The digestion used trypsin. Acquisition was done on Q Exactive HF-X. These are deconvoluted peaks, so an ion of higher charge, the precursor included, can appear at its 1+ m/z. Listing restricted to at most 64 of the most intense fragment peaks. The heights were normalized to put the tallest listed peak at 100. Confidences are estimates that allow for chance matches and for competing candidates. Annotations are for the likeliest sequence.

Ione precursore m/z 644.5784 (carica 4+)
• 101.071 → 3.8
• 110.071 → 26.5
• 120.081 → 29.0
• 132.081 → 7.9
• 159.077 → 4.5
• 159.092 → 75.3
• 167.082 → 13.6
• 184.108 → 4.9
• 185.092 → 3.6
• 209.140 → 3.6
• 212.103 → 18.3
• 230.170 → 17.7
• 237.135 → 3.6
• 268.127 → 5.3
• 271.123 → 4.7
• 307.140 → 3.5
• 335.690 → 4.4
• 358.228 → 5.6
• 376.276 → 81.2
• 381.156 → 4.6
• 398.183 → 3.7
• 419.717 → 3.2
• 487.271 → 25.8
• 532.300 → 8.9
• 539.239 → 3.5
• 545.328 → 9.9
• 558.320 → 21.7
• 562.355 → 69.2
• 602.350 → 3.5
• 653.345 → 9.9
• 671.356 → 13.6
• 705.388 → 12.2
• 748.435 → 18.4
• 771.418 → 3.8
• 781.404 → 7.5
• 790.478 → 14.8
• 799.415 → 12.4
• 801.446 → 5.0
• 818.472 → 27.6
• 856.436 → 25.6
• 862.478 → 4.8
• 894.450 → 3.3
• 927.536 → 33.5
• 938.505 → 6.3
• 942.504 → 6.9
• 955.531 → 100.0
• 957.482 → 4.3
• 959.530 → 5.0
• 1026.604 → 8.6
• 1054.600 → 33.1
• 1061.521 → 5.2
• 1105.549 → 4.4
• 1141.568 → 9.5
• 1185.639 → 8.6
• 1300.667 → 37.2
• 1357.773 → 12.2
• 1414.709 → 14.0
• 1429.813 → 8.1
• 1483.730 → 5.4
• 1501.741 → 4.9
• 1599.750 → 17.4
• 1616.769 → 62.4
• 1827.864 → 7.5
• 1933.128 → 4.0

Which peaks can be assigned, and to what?
ion	m/z
y1 +K(+229.16)	376.276
y2 +W	562.355
y3 +W	748.435
y4 +N	862.478
y5 +P	959.530
b3 +(+229.16)-RGD	558.320
b4 +F	705.388
b5 +I	818.472
b6 +H	955.531
b7 +V	1054.600
b8 +M	1185.639
b9 +D	1300.667
b10 +N	1414.709
b11 +S	1501.741
b12 +D	1616.769
b14 +PN	1827.864
y2-NH3	545.328
y5-NH3	942.504
b5-NH3	801.446
b6-NH3	938.505
b11-H2O	1483.730
b12-NH3	1599.750
a5	790.478
a6	927.536
a7	1026.604
internal PN-CO	184.108
internal HV-CO	209.140
internal PN	212.103
internal HV	237.135
internal PNW	398.183
imm(H)	110.071
imm(F)	120.081
imm(W)	159.092
cleaved tag	230.170

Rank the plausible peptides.
1. (+229.16)-RGDFIHVMDNSDPNWWK(+229.16) 99%

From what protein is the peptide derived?
Growth factor receptor-bound protein 2 (GRB2, P62993), residues 179 to 195.

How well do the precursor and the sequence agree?
Computed m/z 644.5784, giving +0.1 ppm error.